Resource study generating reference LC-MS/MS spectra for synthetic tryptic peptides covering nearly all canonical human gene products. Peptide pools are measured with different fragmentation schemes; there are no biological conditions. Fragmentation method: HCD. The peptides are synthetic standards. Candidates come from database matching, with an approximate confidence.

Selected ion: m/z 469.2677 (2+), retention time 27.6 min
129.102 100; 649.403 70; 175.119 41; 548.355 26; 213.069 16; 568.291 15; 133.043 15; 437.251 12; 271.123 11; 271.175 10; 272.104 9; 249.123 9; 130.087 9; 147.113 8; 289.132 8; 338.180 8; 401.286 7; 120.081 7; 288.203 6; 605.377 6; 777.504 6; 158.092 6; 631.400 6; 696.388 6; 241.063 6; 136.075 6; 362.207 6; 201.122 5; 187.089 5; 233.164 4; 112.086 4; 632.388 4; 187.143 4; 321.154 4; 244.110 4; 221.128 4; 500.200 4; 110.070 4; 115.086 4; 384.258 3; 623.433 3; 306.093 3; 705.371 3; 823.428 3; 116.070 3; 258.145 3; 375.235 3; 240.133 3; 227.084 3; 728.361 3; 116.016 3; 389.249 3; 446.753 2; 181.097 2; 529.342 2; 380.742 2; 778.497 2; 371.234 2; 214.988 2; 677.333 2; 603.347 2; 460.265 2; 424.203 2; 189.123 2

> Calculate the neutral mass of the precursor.
(m/z − 1.00728) × 2 = 936.521 Da.

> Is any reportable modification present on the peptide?
Yes, this peptide carries carbamidomethylation on C1.

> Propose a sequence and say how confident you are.
* C(+57.02)KTFILR (prob. 0.99)

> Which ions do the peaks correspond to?
* 112.086 = imm R-NH3
* 120.081 = imm F
* 133.043 = a1
* 158.092 = y1-NH3
* 175.119 = y1
* 221.128 = int TF-CO
* 249.123 = int TF
* 271.123 = b2-H2O
* 271.175 = y2-NH3
* 272.104 = b2-NH3
* 288.203 = y2
* 289.132 = b2
* 362.207 = int TFI
* 380.742 = y6-NH3++
* 384.258 = y3-NH3
* 389.249 = y6++
* 401.286 = y3
* 460.265 = parent-H2O++
* 548.355 = y4
* 649.403 = y5
* 777.504 = y6